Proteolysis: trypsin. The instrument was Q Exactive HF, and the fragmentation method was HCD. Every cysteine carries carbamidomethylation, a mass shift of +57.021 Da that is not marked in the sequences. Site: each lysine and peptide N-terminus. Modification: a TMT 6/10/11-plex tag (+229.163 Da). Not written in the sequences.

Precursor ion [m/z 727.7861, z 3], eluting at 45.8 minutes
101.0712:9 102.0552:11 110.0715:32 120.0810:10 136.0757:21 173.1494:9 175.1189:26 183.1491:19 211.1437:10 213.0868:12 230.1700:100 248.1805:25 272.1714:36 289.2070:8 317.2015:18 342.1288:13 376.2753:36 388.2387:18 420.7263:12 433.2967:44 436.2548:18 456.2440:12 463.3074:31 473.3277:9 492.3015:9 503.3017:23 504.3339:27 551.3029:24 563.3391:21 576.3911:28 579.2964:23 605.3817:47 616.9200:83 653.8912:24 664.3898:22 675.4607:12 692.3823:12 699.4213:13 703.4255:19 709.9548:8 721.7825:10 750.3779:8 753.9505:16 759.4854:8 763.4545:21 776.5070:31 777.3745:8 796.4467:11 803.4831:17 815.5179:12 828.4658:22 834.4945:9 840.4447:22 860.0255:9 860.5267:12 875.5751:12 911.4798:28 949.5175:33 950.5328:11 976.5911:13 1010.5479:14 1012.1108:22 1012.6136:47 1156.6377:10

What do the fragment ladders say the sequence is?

The precursor's neutral mass is 2180.336 Da, given m/z 727.7861 and charge 3+.

y ladder as read from the C-terminus, with water plus a proton (19.018) as the base:
y1 376.2753: +357.2575 = K(+229.16)
y2 463.3074: +87.0321 = S
y3 576.3911: +113.0837 = L/I
y4 675.4607: +99.0696 = V
y5 776.5070: +101.0463 = T
y6 875.5751: +99.0681 = V
What remains between the final y ion and the whole peptide (MH+)? 1305.77 = a gap of unknown composition

b series, N-terminal end first, starting from the mass of a proton (1.007):
b1 317.2015: +316.1942 = S with the terminal +229.16
b2 388.2387: +71.0372 = A
b3 551.3029: +163.0642 = Y
b4 664.3898: +113.0869 = L/I
b5 763.4545: +99.0647 = V
b6 834.4945: +71.0400 = A
b7 949.5175: +115.0230 = D

Given the precursor mass, the b ion at 949.5175 and the y ion at 875.5751 break bonds that are 357.26 apart: K(+229.16)

The matching peptide is SAYLVADKVTVISK; 2180.339 Da is its calculated mass. The steps do not tell L from I, so the letters chosen there are not shown by the ladders.

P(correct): 99%
Peak labels:
| m/z | ion |
|---|---|
| 136.0757 | immonium Y |
| 230.1700 | tag ion |
| 289.2070 | a(1) |
| 317.2015 | b(1) |
| 376.2753 | y(1) |
| 388.2387 | b(2) |
| 463.3074 | y(2) |
| 551.3029 | b(3) |
| 576.3911 | y(3) |
| 616.9200 | y(7) 2+ |
| 653.8912 | b(8) 2+ |
| 664.3898 | b(4) |
| 675.4607 | y(4) |
| 703.4255 | b(9) 2+ |
| 709.9548 | y(9) 2+ |
| 721.7825 | precursor-H2O 3+ |
| 753.9505 | b(10) 2+ |
| 759.4854 | y(10) 2+ |
| 763.4545 | b(5) |
| 776.5070 | y(5) |
| 803.4831 | b(11) 2+ |
| 834.4945 | b(6) |
| 860.0255 | b(12) 2+ |
| 860.5267 | b(12) 2+ isotope |
| 875.5751 | y(6) |
| 949.5175 | b(7) |